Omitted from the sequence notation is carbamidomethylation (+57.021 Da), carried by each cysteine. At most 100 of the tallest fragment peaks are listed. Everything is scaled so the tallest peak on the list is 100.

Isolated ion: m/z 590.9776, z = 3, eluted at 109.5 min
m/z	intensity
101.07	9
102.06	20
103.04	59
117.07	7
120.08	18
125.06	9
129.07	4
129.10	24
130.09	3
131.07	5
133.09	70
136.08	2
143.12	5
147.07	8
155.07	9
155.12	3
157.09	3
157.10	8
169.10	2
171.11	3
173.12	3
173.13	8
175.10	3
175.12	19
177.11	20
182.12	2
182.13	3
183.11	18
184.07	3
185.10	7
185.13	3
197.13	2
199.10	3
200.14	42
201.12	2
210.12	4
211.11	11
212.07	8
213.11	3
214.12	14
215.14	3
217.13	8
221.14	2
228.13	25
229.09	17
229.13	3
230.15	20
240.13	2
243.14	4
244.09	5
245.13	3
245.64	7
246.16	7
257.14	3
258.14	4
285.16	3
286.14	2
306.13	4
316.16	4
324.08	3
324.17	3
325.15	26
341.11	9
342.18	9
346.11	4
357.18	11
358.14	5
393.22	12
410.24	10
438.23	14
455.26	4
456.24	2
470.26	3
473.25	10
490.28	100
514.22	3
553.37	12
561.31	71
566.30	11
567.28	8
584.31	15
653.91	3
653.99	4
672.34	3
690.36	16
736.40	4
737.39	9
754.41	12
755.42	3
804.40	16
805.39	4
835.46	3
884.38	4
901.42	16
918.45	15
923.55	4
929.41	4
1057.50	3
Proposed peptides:
1. QVNLEIGVNNEAPFAR (prob. 99%)
Modified residues: none | Chemical formula: C77H123N23O25 | Monoisotopic mass: 1769.9060 Da | Precursor error: +2.8 ppm | Explained intensity: 62% | Bond coverage: 13 of 15 | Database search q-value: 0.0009 | Source protein: Desmocollin-3 (DSC3, Q14574) | Location: 430-445 | Protein's organism: Homo sapiens | Order not shown by the fragments: Q1-V2, I6-G7
Labelled peaks:
a1: 101.07
E immonium: 102.06
F immonium: 120.08
internal GV-CO: 129.10
internal IG-CO: 143.12
internal GV: 157.10
internal AP: 169.10
internal IG: 171.11
y1: 175.12
a2: 200.14
b2-H2O: 210.12
b2-NH3: 211.11
internal VN: 214.12
internal LE-CO: 215.14
internal PF-CO: 217.13
b2: 228.13
internal NN: 229.09
y2-NH3: 229.13
internal LE: 243.14
internal NE: 244.09
internal PF: 245.13
y4^2: 245.64
y2: 246.16
internal APF: 316.16
b3-H2O: 324.17
b3-NH3: 325.15
b3: 342.18
internal NLE: 357.18
internal NNE: 358.14
y3: 393.22
b4-NH3: 438.23
b4: 455.26
internal NLEI: 470.26
y4-NH3: 473.25
y4: 490.28
y5: 561.31
b5-H2O: 566.30
b5-NH3: 567.28
b5: 584.31
y6: 690.36
b7-H2O: 736.40
b7: 754.41
y7: 804.40
b8-H2O: 835.46
y8-NH3: 901.42
y8: 918.45

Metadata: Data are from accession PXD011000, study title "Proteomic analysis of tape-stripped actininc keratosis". This one is from Homo sapiens. Sample conditions: material: skin stratum corneum (tape strip); clinical group: normal skin. The peptides come from proteins digested with trypsin. MS2 spectra: HCD, acquired on Q Exactive.